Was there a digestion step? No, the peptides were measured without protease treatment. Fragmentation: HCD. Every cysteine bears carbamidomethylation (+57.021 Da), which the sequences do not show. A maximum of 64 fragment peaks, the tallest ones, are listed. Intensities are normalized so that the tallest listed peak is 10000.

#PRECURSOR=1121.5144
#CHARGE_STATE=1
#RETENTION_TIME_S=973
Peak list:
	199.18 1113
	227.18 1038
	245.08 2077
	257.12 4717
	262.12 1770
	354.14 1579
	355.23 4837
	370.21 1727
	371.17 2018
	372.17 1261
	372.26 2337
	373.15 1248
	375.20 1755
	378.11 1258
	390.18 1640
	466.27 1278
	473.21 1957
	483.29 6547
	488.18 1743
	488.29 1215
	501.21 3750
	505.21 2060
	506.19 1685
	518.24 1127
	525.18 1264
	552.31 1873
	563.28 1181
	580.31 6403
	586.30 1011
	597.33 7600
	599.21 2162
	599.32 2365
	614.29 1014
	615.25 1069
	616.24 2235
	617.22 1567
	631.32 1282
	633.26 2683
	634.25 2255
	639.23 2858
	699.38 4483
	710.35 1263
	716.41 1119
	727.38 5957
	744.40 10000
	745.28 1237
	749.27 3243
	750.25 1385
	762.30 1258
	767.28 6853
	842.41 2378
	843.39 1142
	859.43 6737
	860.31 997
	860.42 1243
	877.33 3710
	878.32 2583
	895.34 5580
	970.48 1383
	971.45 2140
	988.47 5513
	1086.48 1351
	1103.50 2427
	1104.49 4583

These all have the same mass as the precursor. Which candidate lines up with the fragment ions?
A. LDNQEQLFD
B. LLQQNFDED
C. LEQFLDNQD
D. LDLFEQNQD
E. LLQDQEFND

Answer: B
Matches (b and y ions) = 1 for A, 12 for B, 3 for C, 3 for D and 6 for E.

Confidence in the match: confident
Marked peaks: [(378.11, "y(3)"), (525.18, "y(4)"), (639.23, "y(5)"), (767.28, "y(6)"), (895.34, "y(7)"), (227.18, "b(2)"), (355.23, "b(3)"), (483.29, "b(4)"), (597.33, "b(5)"), (744.40, "b(6)"), (859.43, "b(7)"), (988.47, "b(8)"), (245.08, "y(2)-H2O"), (749.27, "y(6)-H2O"), (750.25, "y(6)-NH3"), (877.33, "y(7)-H2O"), (878.32, "y(7)-NH3"), (466.27, "b(4)-NH3"), (580.31, "b(5)-NH3"), (727.38, "b(6)-NH3"), (842.41, "b(7)-NH3"), (971.45, "b(8)-NH3"), (199.18, "a(2)"), (716.41, "a(6)"), (1103.50, "precursor-H2O"), (1104.49, "precursor-NH3"), (257.12, "internal QQ"), (262.12, "internal NF"), (370.21, "internal LQQ"), (371.17, "internal QQN"), (390.18, "internal QNF"), (505.21, "internal QNFD"), (506.19, "internal NFDE"), (518.24, "internal QQNF")]